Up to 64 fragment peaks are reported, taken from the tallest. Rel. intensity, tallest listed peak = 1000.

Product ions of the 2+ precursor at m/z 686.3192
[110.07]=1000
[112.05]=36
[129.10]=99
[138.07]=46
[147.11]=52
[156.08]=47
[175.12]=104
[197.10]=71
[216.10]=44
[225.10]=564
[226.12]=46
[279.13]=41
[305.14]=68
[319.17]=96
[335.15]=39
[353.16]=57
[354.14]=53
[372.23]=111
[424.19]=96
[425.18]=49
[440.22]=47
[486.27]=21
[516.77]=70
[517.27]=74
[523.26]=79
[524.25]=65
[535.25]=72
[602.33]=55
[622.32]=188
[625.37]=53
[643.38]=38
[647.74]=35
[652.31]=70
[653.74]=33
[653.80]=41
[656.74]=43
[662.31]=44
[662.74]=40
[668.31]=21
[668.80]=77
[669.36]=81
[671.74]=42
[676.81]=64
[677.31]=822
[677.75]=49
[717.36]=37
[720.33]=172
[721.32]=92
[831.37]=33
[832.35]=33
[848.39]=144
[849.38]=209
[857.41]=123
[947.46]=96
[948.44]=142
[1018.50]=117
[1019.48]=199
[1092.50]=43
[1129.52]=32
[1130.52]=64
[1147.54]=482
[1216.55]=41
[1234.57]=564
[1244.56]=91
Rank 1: HSQAVQ[+0.9840]GQSEGSR
Confidence in the match: 0.95
Chemical formula: C53H86N20O23; Monoisotopic mass: 1370.6175 Da; Error: +4.6 ppm; Intensity explained: 66%; Precursor neutral mass: 1370.624 Da; Stretches of unproven order: G7-Q8, S9-E10, G11-S12
Assigned peaks: 110.07 = imm H | 677.31 = precursor-H2O++ | 225.10 = b2 | 1234.57 = y12 | 1147.54 = y11 | 849.38 = y8 | 1019.48 = y10 | 720.33 = y7 | 948.44 = y9 | 175.12 = y1 | 424.19 = b4 | 319.17 = y3 | 523.26 = b5 | 535.25 = y5 | 197.10 = a2 | 652.31 = b6 | 1130.52 = y11-NH3 | 353.16 = b3 | 216.10 = int SQ | 1216.55 = y12-H2O | 335.15 = b3-H2O | 832.35 = y8-NH3 | 831.37 = y8-H2O | 1129.52 = y11-H2O

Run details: Sample organism: Homo sapiens. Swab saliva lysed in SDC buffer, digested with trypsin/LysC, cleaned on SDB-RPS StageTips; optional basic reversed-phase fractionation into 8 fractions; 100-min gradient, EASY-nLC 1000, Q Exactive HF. Sample conditions: material: saliva; clinical group: healthy; fraction: 4. Proteins were proteolysed with trypsin. Fragmentation was carried out by HCD.